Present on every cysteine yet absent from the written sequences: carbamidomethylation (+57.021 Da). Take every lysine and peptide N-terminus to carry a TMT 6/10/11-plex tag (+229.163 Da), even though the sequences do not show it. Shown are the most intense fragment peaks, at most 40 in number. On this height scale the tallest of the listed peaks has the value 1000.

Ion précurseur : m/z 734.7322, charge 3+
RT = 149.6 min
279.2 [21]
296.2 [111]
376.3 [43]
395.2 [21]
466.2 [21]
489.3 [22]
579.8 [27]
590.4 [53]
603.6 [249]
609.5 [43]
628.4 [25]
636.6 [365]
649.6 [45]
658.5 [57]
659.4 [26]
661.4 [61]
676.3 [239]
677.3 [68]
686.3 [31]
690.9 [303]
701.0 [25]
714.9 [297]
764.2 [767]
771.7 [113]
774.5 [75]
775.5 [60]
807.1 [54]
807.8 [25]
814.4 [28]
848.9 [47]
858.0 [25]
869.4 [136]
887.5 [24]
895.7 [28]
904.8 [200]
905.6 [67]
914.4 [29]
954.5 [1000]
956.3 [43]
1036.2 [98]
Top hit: IFHEEQFGPIVPIAVYN
Confidence in the match: highly likely
Modified residues: only the fixed ones
Formula: C103[13C]4H157N22[15N]O27
Precursor mass error: +1.1 ppm
Matched intensity: 58%
Bond coverage: 5 of 16
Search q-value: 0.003
Protein's organism: Paratrimastix pyriformis
Identified fragments: {"279.2": "y_2-NH3", "296.2": "y_2", "395.2": "y_3", "466.2": "y_4", "676.3": "y_6", "677.3": "y_6 iso1", "714.9": "b_10++", "764.2": "b_11++", "869.4": "b_13++", "904.8": "b_14++", "954.5": "b_15++"}

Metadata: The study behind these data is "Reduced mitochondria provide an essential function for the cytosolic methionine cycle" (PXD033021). The biological material was derived from Paratrimastix pyriformis. Experimental condition: material: cells; tmt channels: differential centrifugation subcellular fractions (LOPIT). Digested with trypsin. Acquisition: CID on Orbitrap Fusion. Expect fragment mass errors of up to 0.5 m/z.